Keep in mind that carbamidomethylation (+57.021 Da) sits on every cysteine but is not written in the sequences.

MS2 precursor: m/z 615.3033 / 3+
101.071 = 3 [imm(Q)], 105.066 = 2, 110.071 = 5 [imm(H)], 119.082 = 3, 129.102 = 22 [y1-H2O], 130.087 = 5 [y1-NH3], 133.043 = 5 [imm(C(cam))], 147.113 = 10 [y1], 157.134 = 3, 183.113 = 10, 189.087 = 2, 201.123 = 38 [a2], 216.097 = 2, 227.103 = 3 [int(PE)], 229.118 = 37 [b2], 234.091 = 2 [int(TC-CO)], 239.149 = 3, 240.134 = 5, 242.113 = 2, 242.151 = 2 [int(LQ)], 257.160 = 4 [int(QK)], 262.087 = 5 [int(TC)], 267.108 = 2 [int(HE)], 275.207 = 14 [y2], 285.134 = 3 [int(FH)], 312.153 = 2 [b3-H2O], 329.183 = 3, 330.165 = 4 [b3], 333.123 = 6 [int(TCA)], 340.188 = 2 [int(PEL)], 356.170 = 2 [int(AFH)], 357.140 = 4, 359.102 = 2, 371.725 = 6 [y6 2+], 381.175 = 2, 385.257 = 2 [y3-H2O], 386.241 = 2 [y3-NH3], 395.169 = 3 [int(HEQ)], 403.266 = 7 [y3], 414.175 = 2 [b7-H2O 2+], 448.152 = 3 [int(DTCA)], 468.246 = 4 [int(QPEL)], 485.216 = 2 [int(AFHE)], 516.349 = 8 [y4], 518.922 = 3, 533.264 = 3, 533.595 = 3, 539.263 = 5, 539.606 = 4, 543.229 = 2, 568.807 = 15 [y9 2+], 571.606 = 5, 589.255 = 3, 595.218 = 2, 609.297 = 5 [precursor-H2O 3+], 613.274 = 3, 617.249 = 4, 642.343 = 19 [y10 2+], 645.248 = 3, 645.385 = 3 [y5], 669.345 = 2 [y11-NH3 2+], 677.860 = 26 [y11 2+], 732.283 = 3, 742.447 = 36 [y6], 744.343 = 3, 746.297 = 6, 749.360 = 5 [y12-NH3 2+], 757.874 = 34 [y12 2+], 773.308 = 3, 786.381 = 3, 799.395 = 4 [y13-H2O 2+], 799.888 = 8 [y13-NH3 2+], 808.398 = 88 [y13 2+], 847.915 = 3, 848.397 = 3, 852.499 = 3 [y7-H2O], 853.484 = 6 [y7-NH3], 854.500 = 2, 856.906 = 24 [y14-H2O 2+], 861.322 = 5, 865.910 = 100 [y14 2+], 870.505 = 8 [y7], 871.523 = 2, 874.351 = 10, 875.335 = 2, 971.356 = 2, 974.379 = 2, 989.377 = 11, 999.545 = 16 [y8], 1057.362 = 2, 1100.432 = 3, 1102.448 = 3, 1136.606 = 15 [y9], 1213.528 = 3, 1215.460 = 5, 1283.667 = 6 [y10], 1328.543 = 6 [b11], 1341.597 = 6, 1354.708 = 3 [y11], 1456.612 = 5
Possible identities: {"LDTCAFHEQPELQKK": "99%"}
Theoretical neutral mass: 1842.8934 Da
Mass error: -2.9 ppm

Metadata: The sample under study is from Homo sapiens. The data were collected using HCD fragmentation.